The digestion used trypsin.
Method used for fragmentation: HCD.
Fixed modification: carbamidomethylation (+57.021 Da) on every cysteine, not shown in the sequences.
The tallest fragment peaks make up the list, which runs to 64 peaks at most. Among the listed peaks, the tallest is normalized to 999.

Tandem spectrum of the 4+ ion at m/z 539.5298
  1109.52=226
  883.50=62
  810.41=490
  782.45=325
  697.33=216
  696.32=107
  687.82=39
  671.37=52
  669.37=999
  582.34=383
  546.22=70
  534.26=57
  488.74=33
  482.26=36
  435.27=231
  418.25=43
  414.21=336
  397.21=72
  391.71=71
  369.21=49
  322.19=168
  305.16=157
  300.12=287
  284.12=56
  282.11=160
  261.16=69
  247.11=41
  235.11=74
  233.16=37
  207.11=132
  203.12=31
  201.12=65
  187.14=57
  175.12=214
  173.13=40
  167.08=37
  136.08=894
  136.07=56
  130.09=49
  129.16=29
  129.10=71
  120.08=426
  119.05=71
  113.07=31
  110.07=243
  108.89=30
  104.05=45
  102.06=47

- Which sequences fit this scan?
  YLHPEGLPSDYTISFLFR
Estimated probability: 0.99

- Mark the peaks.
  175.12 y1; 322.19 y2; 435.27 y3; 582.34 y4; 669.37 y5; 782.45 y6; 883.50 y7; 414.21 b3; 697.33 b6; 810.41 b7; 1109.52 b10; 305.16 y2-NH3; 418.25 y3-NH3; 488.74 b9-H2O²⁺; 173.13 int(IS-CO); 201.12 int(IS); 207.11 int(SF-CO); 233.16 int(FL-CO); 235.11 int(SF); 261.16 int(FL); 282.11 int(PSD-H2O); 284.12 int(PEG); 300.12 int(PSD); 102.06 imm. E; 110.07 imm. H; 120.08 imm. F; 136.08 imm. Y